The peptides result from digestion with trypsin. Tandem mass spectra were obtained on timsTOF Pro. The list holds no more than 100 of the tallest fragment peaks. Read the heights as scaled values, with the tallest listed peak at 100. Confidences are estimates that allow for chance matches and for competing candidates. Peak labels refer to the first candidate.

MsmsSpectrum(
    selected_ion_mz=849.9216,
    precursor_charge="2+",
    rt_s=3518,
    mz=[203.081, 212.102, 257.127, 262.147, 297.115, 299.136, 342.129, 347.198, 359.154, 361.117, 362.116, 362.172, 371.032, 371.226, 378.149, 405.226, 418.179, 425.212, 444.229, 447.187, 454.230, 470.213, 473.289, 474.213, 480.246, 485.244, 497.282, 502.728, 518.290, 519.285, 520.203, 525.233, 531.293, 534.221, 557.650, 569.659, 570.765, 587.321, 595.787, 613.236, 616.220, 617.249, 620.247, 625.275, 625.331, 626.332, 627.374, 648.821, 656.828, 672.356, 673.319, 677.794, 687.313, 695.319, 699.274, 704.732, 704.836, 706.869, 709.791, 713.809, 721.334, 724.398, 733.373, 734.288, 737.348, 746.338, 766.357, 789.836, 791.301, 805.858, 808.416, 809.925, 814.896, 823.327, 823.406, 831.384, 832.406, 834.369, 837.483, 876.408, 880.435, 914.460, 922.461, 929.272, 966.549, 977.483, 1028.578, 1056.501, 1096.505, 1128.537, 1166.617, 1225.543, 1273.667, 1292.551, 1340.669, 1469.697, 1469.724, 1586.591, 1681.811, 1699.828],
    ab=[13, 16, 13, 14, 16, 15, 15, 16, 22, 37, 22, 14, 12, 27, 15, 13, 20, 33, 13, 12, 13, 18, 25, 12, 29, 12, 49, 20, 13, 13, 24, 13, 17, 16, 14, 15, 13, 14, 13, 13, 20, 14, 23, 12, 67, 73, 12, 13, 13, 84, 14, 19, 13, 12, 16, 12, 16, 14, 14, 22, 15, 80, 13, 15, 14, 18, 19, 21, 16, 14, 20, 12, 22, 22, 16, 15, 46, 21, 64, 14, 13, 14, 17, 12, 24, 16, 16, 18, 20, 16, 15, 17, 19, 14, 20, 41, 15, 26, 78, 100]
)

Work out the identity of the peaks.
262.147: y2, 425.212: y3, 625.331: y5, 724.398: y6, 837.483: y7, 1166.617: y10, 1340.669: y12, 1469.724: y13, 359.154: b3, 620.247: b6, 734.288: b7, 531.293: y9-H2O^2+, 212.102: b2-H2O, 342.129: b3-NH3, 1056.501: b10-H2O

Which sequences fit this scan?
TQESSSNQLVSIYSR
Confidence in the match: very high

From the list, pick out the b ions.
b3, b6 and b7.